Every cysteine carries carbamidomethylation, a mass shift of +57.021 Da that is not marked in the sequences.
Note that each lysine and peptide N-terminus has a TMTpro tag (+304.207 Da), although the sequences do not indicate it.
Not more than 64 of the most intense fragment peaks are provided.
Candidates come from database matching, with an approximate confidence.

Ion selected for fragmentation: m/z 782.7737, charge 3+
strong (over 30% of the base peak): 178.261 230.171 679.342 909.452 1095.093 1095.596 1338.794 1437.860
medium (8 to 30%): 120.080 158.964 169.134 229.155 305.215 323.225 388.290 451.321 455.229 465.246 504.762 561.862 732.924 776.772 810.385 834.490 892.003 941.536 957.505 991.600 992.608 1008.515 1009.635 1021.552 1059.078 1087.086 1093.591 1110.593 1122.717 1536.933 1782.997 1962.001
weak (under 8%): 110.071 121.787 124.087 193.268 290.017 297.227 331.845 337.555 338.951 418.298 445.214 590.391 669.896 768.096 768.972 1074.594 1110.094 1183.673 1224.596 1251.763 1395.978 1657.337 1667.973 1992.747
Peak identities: 451.321 = y1 +K, 1009.635 = y6, 1122.717 = y7 +L, 561.862 = y7++, 1251.763 = y8 +E, 1338.794 = y9 +S, 669.896 = y9++, 1437.860 = y10 +V, 1536.933 = y11 +V, 768.972 = y11++, 1667.973 = y12 +M, 834.490 = y12++, 1782.997 = y13 +D, 892.003 = y13++, 941.536 = y14++ +V, 465.246 = b1 +C, 679.342 = b3 +VD, 810.385 = b4 +M, 909.452 = b5 +V, 1008.515 = b6 +V, 1224.596 = b8 +SE, 590.391 = y2-NH3, 992.608 = y6-NH3, 776.772 = precursor-H2O+++, 445.214 = internal VDMV, 305.215 = intact tag
Possible sequences:
1) CVDMVVSELTSTIRK, almost certain, 99%
Modifications: only the fixed ones
Calculated monoisotopic mass: 2345.2944 Da
Precursor mass error: +2.1 ppm
Backbone bonds with an ion: 10 of 14
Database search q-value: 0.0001
Protein match: Isoform 3 of Dynamin-1 (Dnm1, P39053-3)
Position in protein: 427-441

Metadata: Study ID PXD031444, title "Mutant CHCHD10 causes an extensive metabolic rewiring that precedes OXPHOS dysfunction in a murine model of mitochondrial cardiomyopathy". The sample under study is from Mus musculus. Sample conditions: material: heart. Proteins were cut into peptides with trypsin. Spectra from Orbitrap Fusion Lumos, fragmentation method HCD.